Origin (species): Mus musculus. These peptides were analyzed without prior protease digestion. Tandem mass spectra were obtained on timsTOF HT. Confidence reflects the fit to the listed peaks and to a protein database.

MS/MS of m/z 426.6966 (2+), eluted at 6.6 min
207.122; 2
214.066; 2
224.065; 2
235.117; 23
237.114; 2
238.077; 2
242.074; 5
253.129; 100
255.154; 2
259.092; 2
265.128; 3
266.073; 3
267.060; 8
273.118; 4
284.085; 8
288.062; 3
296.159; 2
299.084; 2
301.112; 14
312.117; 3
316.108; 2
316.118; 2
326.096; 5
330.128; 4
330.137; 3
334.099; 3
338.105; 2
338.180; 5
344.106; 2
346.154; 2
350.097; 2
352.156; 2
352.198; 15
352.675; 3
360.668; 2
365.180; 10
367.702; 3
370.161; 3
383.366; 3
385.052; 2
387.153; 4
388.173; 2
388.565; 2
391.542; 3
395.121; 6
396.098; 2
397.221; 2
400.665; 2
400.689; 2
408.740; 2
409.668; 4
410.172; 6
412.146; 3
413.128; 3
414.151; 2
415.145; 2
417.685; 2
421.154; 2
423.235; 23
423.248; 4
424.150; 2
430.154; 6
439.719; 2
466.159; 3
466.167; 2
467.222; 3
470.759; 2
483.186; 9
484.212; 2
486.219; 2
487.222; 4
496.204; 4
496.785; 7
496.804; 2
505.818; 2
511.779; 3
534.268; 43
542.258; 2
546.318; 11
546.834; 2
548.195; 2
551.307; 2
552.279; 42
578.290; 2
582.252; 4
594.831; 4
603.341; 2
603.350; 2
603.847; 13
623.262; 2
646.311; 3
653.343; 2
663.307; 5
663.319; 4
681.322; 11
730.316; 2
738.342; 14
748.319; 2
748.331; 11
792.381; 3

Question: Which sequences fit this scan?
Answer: NGEEAVPH
Chance of being right: 99%

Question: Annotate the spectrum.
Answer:
ion	m/z
y2	253.129
y3	352.198
y4	423.235
y5	552.279
y6	681.322
y7	738.342
b3	301.112
b4	430.154
y2-H2O	235.117
y5-H2O	534.268
y6-H2O	663.307
y7-H2O^2	360.668
b3-NH3	284.085
b4-H2O	412.146
b4-NH3	413.128
b5-H2O	483.186
b6-H2O	582.252
a3	273.118
precursor-H2O^2	417.685
internal-EE	259.092
internal-EEA-H2O	312.117
internal-EEA	330.128
internal-GEEA	387.153